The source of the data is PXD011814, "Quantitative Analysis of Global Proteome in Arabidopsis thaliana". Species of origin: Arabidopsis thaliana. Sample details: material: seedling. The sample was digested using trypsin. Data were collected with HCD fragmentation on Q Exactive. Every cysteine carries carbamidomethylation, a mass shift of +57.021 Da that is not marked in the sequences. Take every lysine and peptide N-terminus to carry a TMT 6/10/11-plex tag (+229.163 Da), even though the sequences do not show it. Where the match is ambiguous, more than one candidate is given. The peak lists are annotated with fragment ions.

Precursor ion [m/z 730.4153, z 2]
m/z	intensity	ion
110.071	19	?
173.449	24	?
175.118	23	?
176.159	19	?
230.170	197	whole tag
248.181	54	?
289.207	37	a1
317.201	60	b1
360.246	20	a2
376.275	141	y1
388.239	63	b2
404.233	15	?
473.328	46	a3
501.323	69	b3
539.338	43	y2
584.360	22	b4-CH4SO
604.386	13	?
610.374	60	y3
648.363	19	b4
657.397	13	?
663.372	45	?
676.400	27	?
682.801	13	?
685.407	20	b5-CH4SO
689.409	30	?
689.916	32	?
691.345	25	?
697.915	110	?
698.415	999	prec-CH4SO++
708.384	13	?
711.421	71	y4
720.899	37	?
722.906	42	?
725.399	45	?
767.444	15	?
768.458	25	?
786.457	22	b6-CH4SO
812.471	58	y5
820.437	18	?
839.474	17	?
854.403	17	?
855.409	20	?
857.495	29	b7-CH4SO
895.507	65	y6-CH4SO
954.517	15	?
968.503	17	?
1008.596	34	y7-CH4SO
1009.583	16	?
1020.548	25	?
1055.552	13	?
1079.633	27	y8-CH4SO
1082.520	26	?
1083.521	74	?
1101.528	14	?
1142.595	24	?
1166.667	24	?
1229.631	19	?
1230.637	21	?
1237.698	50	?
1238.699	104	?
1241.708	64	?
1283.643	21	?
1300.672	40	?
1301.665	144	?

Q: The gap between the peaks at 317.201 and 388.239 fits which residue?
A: The difference is 71.038, which corresponds to alanine (A), residue mass 71.037.

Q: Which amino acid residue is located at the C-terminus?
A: That is lysine (K).

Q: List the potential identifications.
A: SALM[+15.9949]TTAYK (very strong)

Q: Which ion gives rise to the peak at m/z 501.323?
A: The peak at m/z 501.323 is the ion b3, which here means the first 3 residues (SAL), charge 1+.

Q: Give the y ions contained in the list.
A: y1, y2, y3, y4 and y5.

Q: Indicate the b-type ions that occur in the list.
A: b1, b2, b3 and b4.

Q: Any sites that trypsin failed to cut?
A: There are none.